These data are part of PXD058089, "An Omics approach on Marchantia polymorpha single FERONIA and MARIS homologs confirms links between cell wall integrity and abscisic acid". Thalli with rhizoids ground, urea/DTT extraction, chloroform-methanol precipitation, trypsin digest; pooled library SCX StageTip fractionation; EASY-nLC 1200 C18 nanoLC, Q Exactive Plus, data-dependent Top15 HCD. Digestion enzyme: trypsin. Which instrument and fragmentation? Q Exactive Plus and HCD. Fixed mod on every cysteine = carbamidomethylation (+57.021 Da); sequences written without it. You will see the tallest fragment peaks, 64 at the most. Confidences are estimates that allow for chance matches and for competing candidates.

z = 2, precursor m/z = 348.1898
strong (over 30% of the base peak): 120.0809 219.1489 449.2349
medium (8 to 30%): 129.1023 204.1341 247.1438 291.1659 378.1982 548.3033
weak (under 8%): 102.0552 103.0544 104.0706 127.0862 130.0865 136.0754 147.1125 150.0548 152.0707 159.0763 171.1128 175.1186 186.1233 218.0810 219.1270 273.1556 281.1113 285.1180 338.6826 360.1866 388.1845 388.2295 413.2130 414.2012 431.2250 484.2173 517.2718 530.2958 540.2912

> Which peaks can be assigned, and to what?
147.1125	y1 +K
204.1341	y2 +G
291.1659	y3 +S
378.1982	y4 +S
449.2349	y5 +A
548.3033	y6 +V
247.1438	b2 +FV
129.1023	y1-18
130.0865	y1-17
186.1233	y2-18
273.1556	y3-18
360.1866	y4-18
431.2250	y5-18
530.2958	y6-18
219.1489	a2
159.0763	int. AS
171.1128	int. VA
120.0809	imm F

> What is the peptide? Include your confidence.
{"FVASSGK": "secure"}

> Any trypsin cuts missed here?
No, none.

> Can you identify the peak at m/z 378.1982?
The signal at m/z 378.1982 corresponds to y4, namely the last 4 residues (SSGK), charge 1+.

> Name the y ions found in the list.
y1, y2, y3, y4, y5 and y6.